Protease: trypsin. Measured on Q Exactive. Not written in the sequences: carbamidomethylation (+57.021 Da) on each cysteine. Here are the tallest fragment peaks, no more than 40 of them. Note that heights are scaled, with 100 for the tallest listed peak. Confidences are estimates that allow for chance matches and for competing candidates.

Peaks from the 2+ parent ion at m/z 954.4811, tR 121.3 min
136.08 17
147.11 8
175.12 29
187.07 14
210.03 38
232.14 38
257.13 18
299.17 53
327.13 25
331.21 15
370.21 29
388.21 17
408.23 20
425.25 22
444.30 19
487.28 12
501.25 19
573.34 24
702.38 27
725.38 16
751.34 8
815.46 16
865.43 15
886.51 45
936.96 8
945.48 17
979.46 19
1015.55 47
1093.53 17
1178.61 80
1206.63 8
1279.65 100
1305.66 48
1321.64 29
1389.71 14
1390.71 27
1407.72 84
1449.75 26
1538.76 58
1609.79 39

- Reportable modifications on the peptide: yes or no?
  No.

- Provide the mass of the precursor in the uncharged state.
  Subtract 1.00728 from the m/z and multiply the result by 2: 1906.948 Da.

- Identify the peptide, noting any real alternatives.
  LGQAMQTYEALEELVGR
Assignment confidence: 99%

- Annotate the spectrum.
  175.12 is y1 | 232.14 is y2 | 331.21 is y3 | 444.30 is y4 | 573.34 is y5 | 702.38 is y6 | 815.46 is y7 | 886.51 is y8 | 1015.55 is y9 | 1178.61 is y10 | 1279.65 is y11 | 1407.72 is y12 | 1538.76 is y13 | 1609.79 is y14 | 299.17 is b3 | 370.21 is b4 | 501.25 is b5 | 1389.71 is y12-H2O | 1390.71 is y12-NH3 | 945.48 is prec-H2O^2 | 257.13 is internal GQA | 136.08 is imm. Y

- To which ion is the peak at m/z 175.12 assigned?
  Ion: y1. m/z: 175.12. Corresponds to the last residue (R), charge 1+.